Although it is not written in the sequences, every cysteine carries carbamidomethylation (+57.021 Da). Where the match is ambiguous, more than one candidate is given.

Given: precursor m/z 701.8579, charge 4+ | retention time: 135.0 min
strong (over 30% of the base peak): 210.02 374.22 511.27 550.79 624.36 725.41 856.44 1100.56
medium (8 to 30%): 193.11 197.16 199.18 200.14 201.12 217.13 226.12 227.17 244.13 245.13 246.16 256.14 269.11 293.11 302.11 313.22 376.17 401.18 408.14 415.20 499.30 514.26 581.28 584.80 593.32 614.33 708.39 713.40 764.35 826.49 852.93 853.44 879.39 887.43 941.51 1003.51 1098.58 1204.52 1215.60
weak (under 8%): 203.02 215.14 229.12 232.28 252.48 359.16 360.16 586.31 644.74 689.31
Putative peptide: KALWDVIDKDLYEDPFMTIHQAR (near certain, 99%)
Mods: none; Theoretical neutral mass: 2803.4003 Da; Error: +0.8 ppm; Share of listed intensity explained: 73%; Backbone bonds with an ion: 16 of 22; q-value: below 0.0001; Taxon: Leishmania tarentolae; Observed mass: 2803.402 Da
Fragment annotation: 511.27 [y4]; 725.41 [y6]; 856.44 [y7]; 1100.56 [y9]; 374.22 [y3]; 550.79 [y9++]; 624.36 [y5]; 245.13 [PF internal]; 713.40 [b6]; 201.12 [ID-CO internal]; 217.13 [PF-CO internal]; 614.33 [b5]; 1003.51 [y8]; 246.16 [y2]; 408.14 [YED internal]; 415.20 [LWD internal]; 852.93 [b14++]; 302.11 [WD internal]; 499.30 [b4]; 941.51 [b8]; 826.49 [b7]; 376.17 [PFM internal]; 200.14 [b2]; 1215.60 [y10]; 244.13 [DK internal]; 401.18 [WDV internal]; 313.22 [b3]; 708.39 [y6-NH3]; 293.11 [YE internal]; 256.14 [y4++]; 514.26 [LWDV internal]; 359.16 [DKD internal]; 360.16 [DPF internal]; 229.12 [ID internal]; 215.14 [TI internal]

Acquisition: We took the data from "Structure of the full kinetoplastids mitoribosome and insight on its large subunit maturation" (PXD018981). The study's record names Leishmania tarentolae and Trypanosoma cruzi cruzi. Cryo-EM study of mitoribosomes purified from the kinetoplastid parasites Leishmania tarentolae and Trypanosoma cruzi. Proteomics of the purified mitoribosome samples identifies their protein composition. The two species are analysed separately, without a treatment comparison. enzyme=trypsin. The instrument in this experiment was Q Exactive; ions were fragmented by HCD.